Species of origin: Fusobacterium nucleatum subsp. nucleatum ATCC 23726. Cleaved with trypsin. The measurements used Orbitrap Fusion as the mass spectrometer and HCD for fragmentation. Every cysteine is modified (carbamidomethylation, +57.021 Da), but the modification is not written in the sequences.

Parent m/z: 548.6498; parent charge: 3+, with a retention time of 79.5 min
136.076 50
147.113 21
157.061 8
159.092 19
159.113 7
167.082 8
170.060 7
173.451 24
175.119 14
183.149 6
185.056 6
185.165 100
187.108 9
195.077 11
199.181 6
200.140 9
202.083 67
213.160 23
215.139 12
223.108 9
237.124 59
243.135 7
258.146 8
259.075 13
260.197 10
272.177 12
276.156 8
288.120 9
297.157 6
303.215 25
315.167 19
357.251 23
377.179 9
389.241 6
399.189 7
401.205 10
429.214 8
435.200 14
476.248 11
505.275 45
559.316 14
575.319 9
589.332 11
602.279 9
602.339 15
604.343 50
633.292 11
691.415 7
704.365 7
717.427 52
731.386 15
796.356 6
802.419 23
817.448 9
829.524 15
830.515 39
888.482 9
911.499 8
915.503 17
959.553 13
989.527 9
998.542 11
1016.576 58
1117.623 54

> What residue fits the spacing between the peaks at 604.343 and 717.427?
Observed 113.084, residue mass 113.084, matched to leucine or isoleucine (L/I).

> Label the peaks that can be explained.
- y1 +K, 147.113
- y2 +R, 303.215
- y4 +SD, 505.275
- y5 +V, 604.343
- y6 +L, 717.427
- y7 +I, 830.515
- y8 +E, 959.553
- y9 +G, 1016.576
- y10 +T, 1117.623
- y10^2, 559.316
- b2 +LV, 213.160
- a2, 185.165
- internal VS-CO, 159.113
- internal VS, 187.108
- internal SN, 202.083
- internal LT, 215.139
- internal EI, 243.135
- internal TGE, 288.120
- internal SNL-H2O, 297.157
- internal SNL, 315.167
- internal LTGE, 401.205

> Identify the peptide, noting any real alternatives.
LVSNLTGEILVSDRK [99%]
Likely also present: EM(+15.99)LEWLEK (2+, m/z 547.27): y2 276.156, y3 389.241, y4 575.319, y5 704.365, y6 817.448